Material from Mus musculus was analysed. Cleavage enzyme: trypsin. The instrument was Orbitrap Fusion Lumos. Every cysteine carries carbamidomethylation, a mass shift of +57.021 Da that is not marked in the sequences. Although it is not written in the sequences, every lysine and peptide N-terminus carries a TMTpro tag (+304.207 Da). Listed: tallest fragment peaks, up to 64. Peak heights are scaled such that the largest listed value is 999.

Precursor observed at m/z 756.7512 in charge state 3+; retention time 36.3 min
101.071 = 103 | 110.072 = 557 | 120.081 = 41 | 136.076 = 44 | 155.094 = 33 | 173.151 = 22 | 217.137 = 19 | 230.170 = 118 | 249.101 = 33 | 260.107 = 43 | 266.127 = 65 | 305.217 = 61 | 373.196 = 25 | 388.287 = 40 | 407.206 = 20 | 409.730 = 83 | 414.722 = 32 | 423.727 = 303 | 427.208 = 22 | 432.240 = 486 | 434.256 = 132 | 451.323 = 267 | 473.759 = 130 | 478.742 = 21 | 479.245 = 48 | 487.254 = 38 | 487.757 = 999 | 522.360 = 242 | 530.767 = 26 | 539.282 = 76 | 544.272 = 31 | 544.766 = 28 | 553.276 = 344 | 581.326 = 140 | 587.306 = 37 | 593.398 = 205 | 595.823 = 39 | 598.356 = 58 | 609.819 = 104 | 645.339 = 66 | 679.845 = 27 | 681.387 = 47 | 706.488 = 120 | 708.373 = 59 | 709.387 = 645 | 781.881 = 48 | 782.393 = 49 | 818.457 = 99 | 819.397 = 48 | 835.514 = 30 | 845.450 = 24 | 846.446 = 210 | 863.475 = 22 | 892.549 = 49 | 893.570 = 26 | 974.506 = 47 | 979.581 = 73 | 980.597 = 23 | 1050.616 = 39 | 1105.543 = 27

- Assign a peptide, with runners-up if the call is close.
  EFQHQMLASGELAAK
ID confidence: 99%
Alternative assignments: -

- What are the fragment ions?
  y1	451.32
y2	522.36
y3	593.40
y4	706.49
y6	892.55
y7	979.58
y8	1050.62
b1	434.26
b2	581.33
b3	709.39
b4	846.45
b4++	423.73
b5	974.51
b5++	487.76
b6	1105.54
b6++	553.28
b7++	609.82
b8++	645.34
b11++	781.88
b4-H2O++	414.72
b5-NH3++	479.25
b6-H2O++	544.27
b6-NH3++	544.77
b9-H2O++	679.85
a3	681.39
a4	818.46
QM internal	260.11
QH internal	266.13
Imm-Q	101.07
Imm-H	110.07
Imm-F	120.08
cleaved tag	305.22

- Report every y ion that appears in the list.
  y1, y2, y3, y4, y6, y7 and y8.

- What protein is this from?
  Methylmalonic aciduria type A homolog, mitochondrial (Mmaa, Q8C7H1), residues 341 to 355.

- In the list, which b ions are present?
  b1, b2, b3, b4, b5, b6, b7, b8 and b11.

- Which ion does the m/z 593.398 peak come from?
  The peak at m/z 593.398 comes from y3, that is, the last 3 residues (AAK), charge 1+.